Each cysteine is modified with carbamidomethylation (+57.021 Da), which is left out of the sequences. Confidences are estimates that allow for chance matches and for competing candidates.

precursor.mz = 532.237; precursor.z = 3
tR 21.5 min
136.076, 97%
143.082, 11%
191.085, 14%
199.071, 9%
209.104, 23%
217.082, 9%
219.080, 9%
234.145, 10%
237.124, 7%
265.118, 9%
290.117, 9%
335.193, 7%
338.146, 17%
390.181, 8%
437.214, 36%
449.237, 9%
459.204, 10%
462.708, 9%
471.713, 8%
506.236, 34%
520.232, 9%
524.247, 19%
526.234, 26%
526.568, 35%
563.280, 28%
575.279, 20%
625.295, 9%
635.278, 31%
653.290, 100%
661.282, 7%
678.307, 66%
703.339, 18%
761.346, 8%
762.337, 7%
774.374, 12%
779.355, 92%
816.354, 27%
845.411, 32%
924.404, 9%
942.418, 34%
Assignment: HAEVSEYTDNNTSK
Reliability: firm
PTMs: none; Monoisotopic mass: 1593.6907 Da; Matched intensity: 85%; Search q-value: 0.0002; Order not shown by the fragments: H1-A2, S13-K14
Explained peaks: 136.076: imm(Y); 199.071: SE-H2O internal; 209.104: b2; 217.082: SE internal; 234.145: y2; 237.124: YT-CO internal; 265.118: YT internal; 335.193: y3; 338.146: b3; 390.181: y7²⁺; 437.214: b4; 449.237: y4; 459.204: b8²⁺; 462.708: y8-H2O²⁺; 471.713: y8²⁺; 506.236: b5-H2O; 524.247: b5; 526.234: parent-H2O³⁺; 526.568: parent-H2O³⁺ 13C; 563.280: y5; 625.295: a6; 635.278: b6-H2O; 653.290: b6; 661.282: y6-NH3; 678.307: y6; 761.346: y7-H2O; 779.355: y7; 816.354: b7; 924.404: y8-H2O; 942.418: y8
Further peaks fit a co-eluting peptide: SMAAQAEAER [z=2] - 219.080: b2; 290.117: b3; 575.279: y5; 703.339: y6; 774.374: y7; 845.411: y8

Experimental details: organism=Dehalococcoides mccartyi CBDB1. The sample was digested using trypsin.